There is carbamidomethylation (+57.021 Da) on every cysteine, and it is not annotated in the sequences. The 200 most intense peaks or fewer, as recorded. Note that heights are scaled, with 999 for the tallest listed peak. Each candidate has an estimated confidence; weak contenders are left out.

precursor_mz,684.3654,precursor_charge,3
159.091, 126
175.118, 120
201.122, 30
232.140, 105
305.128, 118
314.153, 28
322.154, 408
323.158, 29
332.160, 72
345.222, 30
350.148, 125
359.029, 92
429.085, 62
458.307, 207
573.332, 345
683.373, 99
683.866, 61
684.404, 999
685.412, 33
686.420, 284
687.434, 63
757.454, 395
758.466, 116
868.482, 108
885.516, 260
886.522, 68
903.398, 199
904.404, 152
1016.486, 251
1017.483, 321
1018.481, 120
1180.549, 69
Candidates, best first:
- ISMLYEGTTGIQALDLLGR | 99%
PTMs: none; Monoisotopic mass: 2050.0769 Da; Matched intensity: 37%; Cleavages seen: 10 of 18; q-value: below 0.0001; Protein match: 3-methylmercaptopropionyl-CoA dehydrogenase (PP_0368, Q88QW6); Species: Pseudomonas putida; Neutral mass: 2050.074 Da; Stretches of unproven order: I1-S2, L4-I11
Fragment assignments:
175.118	y1+
201.122	b2+
232.140	y2+
314.153	b3-H2O+
332.160	b3+
345.222	y3+
458.307	y4+
573.332	y5+
686.420	y6+
757.454	y7+
868.482	y8-NH3+
885.516	y8+
886.522	y8+ M+1

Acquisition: The sample was obtained from Pseudomonas putida KT2440. The enzyme used for digestion was trypsin. Instrument for these spectra: LTQ Orbitrap XL.